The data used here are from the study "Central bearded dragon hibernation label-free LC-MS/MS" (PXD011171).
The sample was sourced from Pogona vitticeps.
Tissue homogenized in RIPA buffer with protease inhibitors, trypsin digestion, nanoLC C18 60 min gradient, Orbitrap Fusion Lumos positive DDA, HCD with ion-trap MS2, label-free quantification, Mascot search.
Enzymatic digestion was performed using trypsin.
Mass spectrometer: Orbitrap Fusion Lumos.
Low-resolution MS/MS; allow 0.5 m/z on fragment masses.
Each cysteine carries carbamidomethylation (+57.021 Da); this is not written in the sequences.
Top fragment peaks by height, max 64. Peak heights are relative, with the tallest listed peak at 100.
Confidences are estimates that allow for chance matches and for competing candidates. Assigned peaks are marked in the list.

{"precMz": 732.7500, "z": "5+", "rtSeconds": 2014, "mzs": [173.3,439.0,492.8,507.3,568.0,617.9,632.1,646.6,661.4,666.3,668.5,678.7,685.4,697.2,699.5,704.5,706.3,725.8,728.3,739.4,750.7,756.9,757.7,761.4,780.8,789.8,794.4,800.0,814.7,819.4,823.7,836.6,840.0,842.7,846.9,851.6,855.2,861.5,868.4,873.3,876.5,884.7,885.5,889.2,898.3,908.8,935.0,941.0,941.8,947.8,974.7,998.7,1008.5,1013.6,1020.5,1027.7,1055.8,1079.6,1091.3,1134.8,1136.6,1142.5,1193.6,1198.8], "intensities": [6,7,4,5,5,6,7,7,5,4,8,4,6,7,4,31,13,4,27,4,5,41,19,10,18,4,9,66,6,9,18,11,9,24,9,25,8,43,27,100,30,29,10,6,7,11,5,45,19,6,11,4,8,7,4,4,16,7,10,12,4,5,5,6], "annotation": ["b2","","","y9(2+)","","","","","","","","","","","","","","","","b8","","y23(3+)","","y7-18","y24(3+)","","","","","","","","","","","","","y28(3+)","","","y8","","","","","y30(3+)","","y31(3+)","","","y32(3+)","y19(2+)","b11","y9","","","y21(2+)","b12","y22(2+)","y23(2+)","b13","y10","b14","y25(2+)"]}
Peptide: ATSGAVDHTPAAGGAGASAGGTKGGHASSKEHPTADSVMR (confidence 99%)
Modified residues: none
Mass error: -0.2 ppm
Intensity explained: 35%
Backbone bonds with an ion: 17 of 39
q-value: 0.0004
Protein match: Microtubule-associated protein 6 (MAP6, A0A6J0V473)
Residues the ladder does not order: A1-T2, S3-H8, T22-K30, P33-R40